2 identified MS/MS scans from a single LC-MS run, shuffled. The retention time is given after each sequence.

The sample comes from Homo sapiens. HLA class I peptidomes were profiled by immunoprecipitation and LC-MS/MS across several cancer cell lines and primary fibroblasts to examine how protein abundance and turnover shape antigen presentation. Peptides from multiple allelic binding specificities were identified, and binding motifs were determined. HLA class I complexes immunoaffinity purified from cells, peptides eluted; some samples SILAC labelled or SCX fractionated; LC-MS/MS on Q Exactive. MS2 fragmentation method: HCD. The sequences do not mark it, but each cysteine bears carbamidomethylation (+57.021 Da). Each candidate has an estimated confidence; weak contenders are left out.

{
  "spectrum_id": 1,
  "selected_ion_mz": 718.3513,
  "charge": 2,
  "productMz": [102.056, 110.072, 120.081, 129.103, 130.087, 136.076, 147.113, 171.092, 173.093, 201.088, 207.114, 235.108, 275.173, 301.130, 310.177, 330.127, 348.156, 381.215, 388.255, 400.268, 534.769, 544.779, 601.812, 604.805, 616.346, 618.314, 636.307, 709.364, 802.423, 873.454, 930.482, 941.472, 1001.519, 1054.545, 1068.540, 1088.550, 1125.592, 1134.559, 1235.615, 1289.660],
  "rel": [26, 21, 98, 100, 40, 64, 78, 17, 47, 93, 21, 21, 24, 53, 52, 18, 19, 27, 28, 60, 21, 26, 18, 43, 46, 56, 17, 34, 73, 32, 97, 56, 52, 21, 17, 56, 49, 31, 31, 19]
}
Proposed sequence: AEFSAGAWSEPRK
Assignment confidence: high
What each peak is:
mz,ion
102.056,imm. E
120.081,imm. F
129.103,y1-H2O
130.087,y1-NH3
147.113,y1
173.093,a2
201.088,b2
207.114,internal FS-CO
235.108,internal FS
348.156,b3
400.268,y3
544.779,y10^2+
616.346,y5
618.314,y11^2+
802.423,y6
873.454,y7
930.482,y8
1001.519,y9
1088.550,y10
1235.615,y11
RT (min): 96.9

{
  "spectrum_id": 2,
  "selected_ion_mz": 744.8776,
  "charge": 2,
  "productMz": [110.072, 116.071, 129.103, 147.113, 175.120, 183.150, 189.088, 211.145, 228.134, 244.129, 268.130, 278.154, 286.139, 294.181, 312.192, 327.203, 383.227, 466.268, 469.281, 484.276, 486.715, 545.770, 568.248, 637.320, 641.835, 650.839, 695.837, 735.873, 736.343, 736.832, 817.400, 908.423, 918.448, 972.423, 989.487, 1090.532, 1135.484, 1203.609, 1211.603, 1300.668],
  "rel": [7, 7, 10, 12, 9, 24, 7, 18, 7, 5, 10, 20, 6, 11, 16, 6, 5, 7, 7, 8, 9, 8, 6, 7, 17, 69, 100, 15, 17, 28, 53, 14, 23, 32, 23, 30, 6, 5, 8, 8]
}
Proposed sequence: STPLTATPGGRGDMK
Assignment confidence: high
What each peak is:
mz,ion
129.103,y1-H2O
147.113,y1
183.150,internal PL-CO
189.088,b2
211.145,internal PL
268.130,b3-H2O
278.154,y2
286.139,b3
294.181,internal TPL-H2O
312.192,internal TPL
383.227,internal PLTA
484.276,internal PLTAT
545.770,y11^2+
641.835,y13-H2O^2+
650.839,y13^2+
735.873,precursor-H2O^2+
817.400,y8
918.448,y9
989.487,y10
1090.532,y11
1203.609,y12
1211.603,b13
1300.668,y13
RT (min): 65.7